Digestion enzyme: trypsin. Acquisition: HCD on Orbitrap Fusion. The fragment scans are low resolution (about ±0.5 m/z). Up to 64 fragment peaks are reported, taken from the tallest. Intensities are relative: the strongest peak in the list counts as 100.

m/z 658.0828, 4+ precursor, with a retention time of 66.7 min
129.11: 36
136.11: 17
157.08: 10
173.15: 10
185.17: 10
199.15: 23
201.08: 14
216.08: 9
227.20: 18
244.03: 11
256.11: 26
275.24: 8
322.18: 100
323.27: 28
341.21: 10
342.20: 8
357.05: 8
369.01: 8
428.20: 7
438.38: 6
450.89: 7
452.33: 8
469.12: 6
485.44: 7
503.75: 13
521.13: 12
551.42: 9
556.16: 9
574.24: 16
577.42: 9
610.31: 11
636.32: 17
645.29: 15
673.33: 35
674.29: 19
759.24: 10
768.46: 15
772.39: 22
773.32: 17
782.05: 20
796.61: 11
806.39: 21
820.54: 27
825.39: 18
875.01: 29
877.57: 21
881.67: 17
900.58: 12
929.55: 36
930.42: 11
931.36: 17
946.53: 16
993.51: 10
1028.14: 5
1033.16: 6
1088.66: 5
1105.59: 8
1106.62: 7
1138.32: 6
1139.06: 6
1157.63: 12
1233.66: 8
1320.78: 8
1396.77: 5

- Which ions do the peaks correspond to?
  521.13 y5; 636.32 y6 +D; 806.39 y8 +GL; 577.42 y16+++; 929.55 y18++ +GA; 244.03 b5++; 574.24 b6 +S; 673.33 b7 +V; 900.58 b10 +VGA; 450.89 b10++; 820.54 b16++; 129.11 y1-H2O; 1088.66 y11-NH3; 469.12 b5-H2O; 556.16 b6-H2O; 645.29 a7; 216.08 b4++ or y2-H2O; 772.39 b8 or y14++; 1233.66 y12 or b13; 136.11 immonium Y; 674.29 b7 isotope

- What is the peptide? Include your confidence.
  1) TRDGGSVVGASVFYKDIAGLDTEGSK (very high)

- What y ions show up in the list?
  y5, y6, y8, y16 and y18.

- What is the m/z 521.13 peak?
  The signal at m/z 521.13 is annotated y5: the last 5 residues (TEGSK), charge 1+.

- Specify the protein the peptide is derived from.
  C-Jun-amino-terminal kinase-interacting protein 4 (Spag9, Q58A65), residues 700 to 725.

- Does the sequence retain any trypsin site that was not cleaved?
  The missed-cleavage count is 2, with no cut after R2 and K15.